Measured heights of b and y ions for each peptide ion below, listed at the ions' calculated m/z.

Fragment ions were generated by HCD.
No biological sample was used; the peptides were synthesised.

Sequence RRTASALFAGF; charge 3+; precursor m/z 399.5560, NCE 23
166.086 : 31 (y1)
223.108 : 20 (y2)
294.145 : 1 (y3)
322.185 : 1 (b6++)
378.727 : 8 (b7++)
452.262 : 39 (b8++)
487.780 : 60 (b9++)
516.291 : 100 (b10++)
756.448 : 1 (b7)
903.516 : 1 (b8)

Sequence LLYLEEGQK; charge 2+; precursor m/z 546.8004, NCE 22
147.113 : 2 (y1)
227.175 : 57 (b2)
275.171 : 1 (y2)
332.193 : 3 (y3)
390.239 : 13 (b3)
433.716 : 24 (y7++)
461.235 : 5 (y4)
490.258 : 4 (y8++)
503.323 : 3 (b4)
590.278 : 17 (y5)
632.365 : 1 (b5)
703.362 : 24 (y6)
761.408 : 1 (b6)
818.429 : 1 (b7)
866.425 : 100 (y7)
946.488 : 1 (b8)
979.509 : 8 (y8)

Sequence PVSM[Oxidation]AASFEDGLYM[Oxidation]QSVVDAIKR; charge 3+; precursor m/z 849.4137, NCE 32
175.119 : 60 (y1)
197.128 : 34 (b2)
284.160 : 22 (b3)
303.214 : 24 (y2)
416.298 : 12 (y3)
431.196 : 20 (b4)
444.269 : 6 (y8++)
487.335 : 56 (y4)
502.233 : 27 (b5)
508.298 : 4 (y9++)
573.270 : 34 (b6)
581.816 : 18 (y10++)
602.362 : 45 (y5)
660.302 : 17 (b7)
663.348 : 27 (y11++)
701.430 : 74 (y6)
748.401 : 16 (y13++)
800.499 : 53 (y7)
805.914 : 5 (y14++)
807.371 : 11 (b8)
887.531 : 100 (y8)
936.413 : 13 (b9)
943.969 : 5 (y16++)
987.485 : 12 (y17++)
1015.589 : 67 (y9)
1023.004 : 5 (y18++)
1051.440 : 13 (b10)
1108.462 : 38 (b11)
1162.625 : 30 (y10)
1175.556 : 8 (y21++)
1221.546 : 21 (b12)
1325.688 : 27 (y11)
1384.609 : 6 (b13)
1495.794 : 9 (y13)

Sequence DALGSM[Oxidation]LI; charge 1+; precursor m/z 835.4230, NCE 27
300.155 : 35 (b3)
392.221 : 84 (y3)
479.253 : 36 (y4)
591.244 : 100 (b6)
649.359 : 82 (y6)
704.328 : 93 (b7)

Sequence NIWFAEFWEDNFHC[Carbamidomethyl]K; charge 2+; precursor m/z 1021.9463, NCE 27
228.134 : 47 (b2)
307.143 : 21 (y2)
414.214 : 59 (b3)
444.202 : 15 (y3)
561.282 : 23 (b4)
591.271 : 9 (y4)
632.319 : 20 (b5)
705.314 : 19 (y5)
741.809 : 6 (y11++)
761.362 : 14 (b6)
815.343 : 18 (y12++)
820.341 : 22 (y6)
908.383 : 100 (y13++)
949.383 : 38 (y7)
1094.509 : 4 (b8)
1135.463 : 55 (y8)
1282.531 : 59 (y9)
1411.574 : 46 (y10)
1482.611 : 67 (y11)
1629.679 : 53 (y12)
1815.758 : 21 (y13)

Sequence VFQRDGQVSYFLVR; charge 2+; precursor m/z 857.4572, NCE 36
175.119 : 100 (y1)
247.144 : 13 (b2)
274.187 : 6 (y2)
375.203 : 4 (b3)
387.271 : 8 (y3)
416.209 : 5 (b7++)
509.259 : 15 (b9++)
531.304 : 14 (b4)
534.340 : 16 (y4)
646.331 : 29 (b5)
664.325 : 6 (b11++)
697.403 : 8 (y5)
734.389 : 7 (y12++)
784.435 : 44 (y6)
831.411 : 15 (b7)
883.504 : 26 (y7)
930.479 : 8 (b8)
1011.562 : 6 (y8)
1017.511 : 28 (b9)
1068.584 : 40 (y9)
1180.575 : 23 (b10)
1183.611 : 41 (y10)
1327.643 : 22 (b11)
1440.727 : 14 (b12)

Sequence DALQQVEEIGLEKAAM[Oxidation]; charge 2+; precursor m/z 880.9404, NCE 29
166.053 : 31 (y1)
187.071 : 19 (b2)
237.090 : 22 (y2)
300.155 : 37 (b3)
308.127 : 9 (y3)
428.214 : 25 (b4)
436.222 : 31 (y4)
556.273 : 31 (b5)
565.265 : 23 (y5)
655.341 : 31 (b6)
667.337 : 2 (y12++)
678.349 : 17 (y6)
727.380 : 4 (b13++)
731.366 : 9 (y13++)
735.371 : 100 (y7)
762.899 : 2 (b14++)
784.384 : 11 (b7)
787.908 : 3 (y14++)
798.417 : 3 (b15++)
823.427 : 2 (y15++)
848.455 : 38 (y8)
913.426 : 18 (b8)
977.497 : 25 (y9)
1026.510 : 12 (b9)
1083.532 : 4 (b10)
1106.540 : 64 (y10)
1196.616 : 3 (b11)
1205.608 : 37 (y11)
1325.658 : 2 (b12)
1333.667 : 17 (y12)
1461.725 : 2 (y13)
1524.790 : 3 (b14)
1595.828 : 3 (b15)

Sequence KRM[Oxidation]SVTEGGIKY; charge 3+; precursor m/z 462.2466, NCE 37
182.081 : 100 (y1)
260.139 : 6 (b4++)
285.203 : 4 (b2)
310.176 : 83 (y2)
423.260 : 5 (y3)
453.229 : 5 (b8++)
480.282 : 6 (y4)
481.740 : 8 (b9++)
519.271 : 15 (b4)
537.303 : 34 (y5)
618.339 : 14 (b5)
666.346 : 15 (y6)
767.393 : 15 (y7)
962.472 : 38 (b9)
1075.556 : 5 (b10)

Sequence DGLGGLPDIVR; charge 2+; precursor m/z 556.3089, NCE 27
173.056 : 6 (b2)
175.119 : 3 (y1)
274.187 : 2 (y2)
286.140 : 17 (b3)
300.179 : 4 (y5++)
343.161 : 11 (b4)
356.721 : 1 (y6++)
385.232 : 1 (y7++)
387.271 : 6 (y3)
400.183 : 8 (b5)
413.743 : 1 (y8++)
470.285 : 3 (y9++)
498.795 : 1 (y10++)
502.298 : 2 (y4)
513.267 : 10 (b6)
599.351 : 100 (y5)
610.320 : 1 (b7)
712.435 : 9 (y6)
725.346 : 1 (b8)
769.457 : 26 (y7)
826.478 : 89 (y8)
838.430 : 1 (b9)
937.499 : 1 (b10)
939.562 : 1 (y9)